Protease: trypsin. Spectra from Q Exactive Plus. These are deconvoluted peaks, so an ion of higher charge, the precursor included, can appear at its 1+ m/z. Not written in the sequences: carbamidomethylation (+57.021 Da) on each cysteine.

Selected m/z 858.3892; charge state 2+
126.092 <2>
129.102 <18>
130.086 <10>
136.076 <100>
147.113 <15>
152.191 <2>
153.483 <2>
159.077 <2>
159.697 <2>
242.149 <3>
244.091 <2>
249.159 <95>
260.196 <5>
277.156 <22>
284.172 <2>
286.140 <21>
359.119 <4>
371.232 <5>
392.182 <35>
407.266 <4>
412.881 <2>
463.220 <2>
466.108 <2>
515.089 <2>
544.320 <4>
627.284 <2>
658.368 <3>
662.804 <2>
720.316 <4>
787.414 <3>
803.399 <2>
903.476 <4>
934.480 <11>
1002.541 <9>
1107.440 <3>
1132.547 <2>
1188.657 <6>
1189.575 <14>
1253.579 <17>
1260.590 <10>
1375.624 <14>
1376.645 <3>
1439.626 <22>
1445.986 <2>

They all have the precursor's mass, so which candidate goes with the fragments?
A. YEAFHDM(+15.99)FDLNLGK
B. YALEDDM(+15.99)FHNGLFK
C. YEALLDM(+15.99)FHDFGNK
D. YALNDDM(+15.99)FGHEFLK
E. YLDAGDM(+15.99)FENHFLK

E

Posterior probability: 99%
Annotated peaks: 147.11 (y1), 260.20 (y2), 407.27 (y3), 544.32 (y4), 658.37 (y5), 787.41 (y6), 934.48 (y7), 627.28 (y10^2), 662.80 (y11^2), 1439.63 (y12), 720.32 (y12^2), 277.16 (b2), 392.18 (b3), 463.22 (b4), 129.10 (y1-18), 130.09 (y1-17), 1132.55 (y9-64), 1375.62 (y12-64), 249.16 (a2), 244.09 (internal EN), 359.12 (internal DAGD), 136.08 (imm. Y)